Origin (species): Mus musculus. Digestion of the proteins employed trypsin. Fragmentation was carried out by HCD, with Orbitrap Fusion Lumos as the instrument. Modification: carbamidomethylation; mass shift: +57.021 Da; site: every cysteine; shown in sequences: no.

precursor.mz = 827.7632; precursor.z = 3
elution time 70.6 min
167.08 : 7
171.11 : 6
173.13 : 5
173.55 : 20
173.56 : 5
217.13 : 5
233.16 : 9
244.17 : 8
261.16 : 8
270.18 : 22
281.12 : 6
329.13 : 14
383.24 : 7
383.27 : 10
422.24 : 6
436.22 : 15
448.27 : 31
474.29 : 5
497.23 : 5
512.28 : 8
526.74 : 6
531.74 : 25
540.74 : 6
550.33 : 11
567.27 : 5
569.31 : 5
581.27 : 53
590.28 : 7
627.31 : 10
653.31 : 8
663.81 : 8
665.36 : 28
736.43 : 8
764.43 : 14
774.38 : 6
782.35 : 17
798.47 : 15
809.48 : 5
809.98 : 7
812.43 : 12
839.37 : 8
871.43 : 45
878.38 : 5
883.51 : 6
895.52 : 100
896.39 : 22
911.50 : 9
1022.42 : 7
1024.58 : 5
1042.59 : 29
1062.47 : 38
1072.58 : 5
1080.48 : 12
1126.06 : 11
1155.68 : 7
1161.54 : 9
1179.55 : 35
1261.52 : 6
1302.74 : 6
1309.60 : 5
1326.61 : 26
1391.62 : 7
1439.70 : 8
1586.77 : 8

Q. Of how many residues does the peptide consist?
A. Peptide length = 23 residues.

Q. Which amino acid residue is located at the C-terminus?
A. Leucine or isoleucine [L/I].

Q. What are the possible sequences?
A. CPAPNLEGGPSVFIFPPNIKDVL
Conf.: high, 85%
Next best: PCAPNLEGGPSVFIFPPNIKDVL (very low, 15%)
The peaks leave doubt about the order of one residue pair.

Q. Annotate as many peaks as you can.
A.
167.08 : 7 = ?
171.11 : 6 = ?
173.13 : 5 = ?
173.55 : 20 = ?
173.56 : 5 = ?
217.13 : 5 = ?
233.16 : 9 = int. FI-CO
244.17 : 8 = ?
261.16 : 8 = int. FI
270.18 : 22 = ?
281.12 : 6 = ?
329.13 : 14 = b3
383.24 : 7 = ?
383.27 : 10 = ?
422.24 : 6 = int. PPNI
436.22 : 15 = ?
448.27 : 31 = y8 2+
474.29 : 5 = y4
497.23 : 5 = ?
512.28 : 8 = ?
526.74 : 6 = ?
531.74 : 25 = ?
540.74 : 6 = ?
550.33 : 11 = int. PPNIK
567.27 : 5 = ?
569.31 : 5 = ?
581.27 : 53 = ?
590.28 : 7 = ?
627.31 : 10 = ?
653.31 : 8 = b6
663.81 : 8 = ?
665.36 : 28 = int. PPNIKD
736.43 : 8 = ?
764.43 : 14 = ?
774.38 : 6 = ?
782.35 : 17 = b7
798.47 : 15 = y7
809.48 : 5 = ?
809.98 : 7 = ?
812.43 : 12 = ?
839.37 : 8 = b8
871.43 : 45 = ?
878.38 : 5 = b9-H2O
883.51 : 6 = ?
895.52 : 100 = y8
896.39 : 22 = b9
911.50 : 9 = ?
1022.42 : 7 = ?
1024.58 : 5 = y9-H2O
1042.59 : 29 = y9
1062.47 : 38 = b11-H2O
1072.58 : 5 = ?
1080.48 : 12 = b11
1126.06 : 11 = b21 2+
1155.68 : 7 = y10
1161.54 : 9 = b12-H2O
1179.55 : 35 = b12
1261.52 : 6 = ?
1302.74 : 6 = y11
1309.60 : 5 = ?
1326.61 : 26 = b13
1391.62 : 7 = ?
1439.70 : 8 = b14
1586.77 : 8 = b15

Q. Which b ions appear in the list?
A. b3, b6, b7, b8, b9, b11, b12, b13, b14, b15 and b21.

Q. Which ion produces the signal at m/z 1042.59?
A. m/z 1042.59 is labelled y9, which refers to the last 9 residues (FPPNIKDVL), charge 1+.

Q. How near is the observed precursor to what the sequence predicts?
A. -3.9 ppm, based on a calculated m/z of 827.7664.